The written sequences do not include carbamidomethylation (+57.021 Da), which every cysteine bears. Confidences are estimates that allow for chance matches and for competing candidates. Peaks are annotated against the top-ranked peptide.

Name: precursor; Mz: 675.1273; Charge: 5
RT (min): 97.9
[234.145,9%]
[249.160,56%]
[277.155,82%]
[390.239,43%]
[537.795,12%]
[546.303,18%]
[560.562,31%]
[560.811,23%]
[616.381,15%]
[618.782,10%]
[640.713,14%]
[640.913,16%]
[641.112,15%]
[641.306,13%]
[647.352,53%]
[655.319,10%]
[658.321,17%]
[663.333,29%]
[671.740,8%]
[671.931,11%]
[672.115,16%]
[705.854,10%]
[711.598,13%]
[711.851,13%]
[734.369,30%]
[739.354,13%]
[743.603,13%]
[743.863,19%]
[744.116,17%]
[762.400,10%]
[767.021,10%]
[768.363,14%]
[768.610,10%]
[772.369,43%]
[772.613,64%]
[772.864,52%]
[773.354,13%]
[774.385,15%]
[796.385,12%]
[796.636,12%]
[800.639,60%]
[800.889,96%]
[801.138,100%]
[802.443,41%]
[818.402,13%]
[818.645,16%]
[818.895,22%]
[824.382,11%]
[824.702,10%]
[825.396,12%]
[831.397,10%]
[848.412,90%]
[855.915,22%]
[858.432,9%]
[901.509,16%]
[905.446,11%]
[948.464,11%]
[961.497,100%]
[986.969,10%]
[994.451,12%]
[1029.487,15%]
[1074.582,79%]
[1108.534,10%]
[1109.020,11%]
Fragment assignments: b14-H2O++ at 772.864 | y7 at 802.443 | y14++ at 855.915 | y16+++ at 658.321 | y27^5 isotope at 640.913 | y8 at 901.509 | y26+++ at 1029.487 | y27^5 2nd isotope at 641.112 | y13++ at 774.385 | y5 at 616.381 | y27^5 at 640.713 | y19+++ at 739.354 | b14-NH3++ at 773.354 | y27^5 3rd isotope at 641.306 | y15++ at 905.446 | b21+++ at 824.382 | y12++ at 705.854 | y19++ at 1108.534 | b15++ at 831.397 | y16++ at 986.969
Peptide matches:
1) TAIDEGYRHIDGAYVYHNEHEVGEAIREK, 90%
Chemical formula: C147H219N43O49
Calculated mass: 3370.5967 Da
Precursor error: +1.0 ppm
Backbone bonds with an ion: 11 of 28
Source protein: Aldo-keto reductase family 1 member D1 (Akr1d1, Q8VCX1)
Position in protein: 42-70
Order taken from the database: T1-A2, D4-I10, D11-A13, N18-E21, G23-E24, A25-K29

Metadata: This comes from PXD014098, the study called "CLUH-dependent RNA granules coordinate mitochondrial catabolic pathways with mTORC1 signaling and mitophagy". The biological material was derived from Mus musculus. Protease used: trypsin. Fragmentation was carried out by HCD, with Q Exactive as the instrument.